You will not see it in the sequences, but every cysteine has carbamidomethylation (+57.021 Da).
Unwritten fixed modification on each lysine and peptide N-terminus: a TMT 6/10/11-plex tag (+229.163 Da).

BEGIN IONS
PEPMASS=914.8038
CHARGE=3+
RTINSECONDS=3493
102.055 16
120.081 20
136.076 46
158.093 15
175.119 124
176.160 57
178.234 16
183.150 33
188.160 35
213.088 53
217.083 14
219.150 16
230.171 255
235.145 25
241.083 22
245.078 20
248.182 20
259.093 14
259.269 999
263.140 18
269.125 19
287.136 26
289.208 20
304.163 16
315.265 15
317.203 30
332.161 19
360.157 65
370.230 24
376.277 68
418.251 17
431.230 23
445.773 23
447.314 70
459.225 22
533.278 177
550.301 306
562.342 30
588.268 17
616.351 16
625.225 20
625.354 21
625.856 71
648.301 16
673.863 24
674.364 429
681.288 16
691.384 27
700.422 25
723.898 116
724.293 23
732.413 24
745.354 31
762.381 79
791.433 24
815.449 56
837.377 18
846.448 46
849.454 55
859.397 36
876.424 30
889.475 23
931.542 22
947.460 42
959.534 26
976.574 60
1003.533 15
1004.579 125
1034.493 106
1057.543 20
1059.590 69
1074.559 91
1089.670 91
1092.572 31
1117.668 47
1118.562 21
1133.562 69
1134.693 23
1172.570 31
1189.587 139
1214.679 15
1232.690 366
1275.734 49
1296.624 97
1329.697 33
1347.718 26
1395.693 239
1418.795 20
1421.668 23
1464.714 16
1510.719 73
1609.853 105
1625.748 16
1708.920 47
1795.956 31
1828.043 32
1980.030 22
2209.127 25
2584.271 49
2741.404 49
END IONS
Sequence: STDKNIDN(deam)VYVSANPDFVER
Chance of being right: 99%
Chemical formula: C114[13C]8H190N28[15N]2O41 | Theoretical neutral mass: 2741.3914 Da | Mass error: -0.7 ppm | Bonds covered: 17 of 19 | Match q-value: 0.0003 | Protein: Probable spore germination lipoprotein YhcN (yhcN, P54598) | Order taken from the database: P15-D16, F17-V18
Annotated peaks:
674.364: b8++
1232.690: b7
550.301: y4
230.171: intact tag
1395.693: y12
533.278: b3
1004.579: b5
175.119: y1
723.898: b9++
1034.493: y9
1609.853: b10
1296.624: y11
1089.670: a6
762.381: y6
1510.719: y13
1133.562: y10
360.157: int. PDF
213.088: int. PD
1708.920: b11
1117.668: b6
136.076: imm. Y
846.448: b11-NH3++
947.460: y8
859.397: y7-NH3
1329.697: b8-H2O
745.354: y6-NH3
1795.956: b12
876.424: y7
317.203: b1
287.136: y2-NH3
1347.718: b8
235.145: int. VY-CO
700.422: int. DKNI
889.475: b12-H2O++
445.773: b4++
459.225: int. PDFV
120.081: imm. F
289.208: a1
263.140: int. VY
418.251: b2
588.268: int. PDFVE
102.055: imm. E
648.301: y5-NH3
1625.748: y14
304.163: y2
1214.679: b7-H2O
158.093: y1-NH3
217.083: int. TD

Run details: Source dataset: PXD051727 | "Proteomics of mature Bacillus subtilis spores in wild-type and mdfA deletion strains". Derived from Bacillus subtilis PY79. Sample details: strain: PY79; material: mature spores; extract: high pH reversed-phase peptide fraction; fraction: 1. The protein sample was treated with trypsin for digestion. The spectra were recorded on Orbitrap Fusion.